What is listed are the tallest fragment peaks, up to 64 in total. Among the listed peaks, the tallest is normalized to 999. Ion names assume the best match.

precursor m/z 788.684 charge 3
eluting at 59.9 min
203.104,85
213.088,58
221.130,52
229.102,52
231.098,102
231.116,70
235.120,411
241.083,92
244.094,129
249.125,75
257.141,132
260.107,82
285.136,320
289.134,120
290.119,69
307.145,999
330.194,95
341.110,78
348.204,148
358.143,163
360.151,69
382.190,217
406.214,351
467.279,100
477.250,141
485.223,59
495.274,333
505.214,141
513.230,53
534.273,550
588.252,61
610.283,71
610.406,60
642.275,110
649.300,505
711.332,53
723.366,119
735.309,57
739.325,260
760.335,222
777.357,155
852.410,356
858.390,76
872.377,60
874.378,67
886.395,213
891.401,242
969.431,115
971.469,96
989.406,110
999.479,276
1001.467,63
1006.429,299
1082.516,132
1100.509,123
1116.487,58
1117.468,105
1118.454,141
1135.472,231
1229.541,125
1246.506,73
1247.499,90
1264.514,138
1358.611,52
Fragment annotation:
ion	m/z
y2	307.145
y5	534.273
y6	649.300
PH internal	235.120
b7	852.410
y3	406.214
b4	495.274
HF internal	285.136
y9	1006.429
b8	999.479
PHFPME internal	739.325
y8	891.401
y10	1135.472
y7-NH3	760.335
PHF internal	382.190
PME internal	358.143
y7	777.357
b3	348.204
y4	477.250
y10-NH3	1118.454
FPME internal	505.214
y11	1264.514
b9-H2O	1082.516
HF-CO internal	257.141
QD internal	244.094
y2-H2O	289.134
b6	723.366
y9-NH3	989.406
y10-H2O	1117.468
TE internal	231.098
a4	467.279
b3-H2O	330.194
y11-NH3	1247.499
TE-CO internal	203.104
VC(cam) internal	260.107
FT internal	249.125
y11-H2O	1246.506
PHFPM internal	610.283
FT-H2O internal	231.116
y2-NH3	290.119
y8-NH3	874.378
TE-H2O internal	213.088
PMEFTE internal	735.309
HFPM internal	513.230
b11	1358.611
FT-CO internal	221.130
PM internal	229.102
Likeliest peptide: IPHFPMEFTEEDNQDGAVC(cam)K (99%)
Theoretical neutral mass: 2363.0198 Da
Share of listed intensity explained: 85%
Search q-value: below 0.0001
Protein: Clusterin (CLU, A0A6J2DAG9)
Position in protein: 262-281
Organism: Zalophus californianus
Observed mass: 2363.030 Da
Order not shown by the fragments: I1-H3, P5-M6, C19-K20

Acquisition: The sample originates from Zalophus californianus. Proteins were proteolysed with trypsin. Recorded on Orbitrap Fusion Lumos.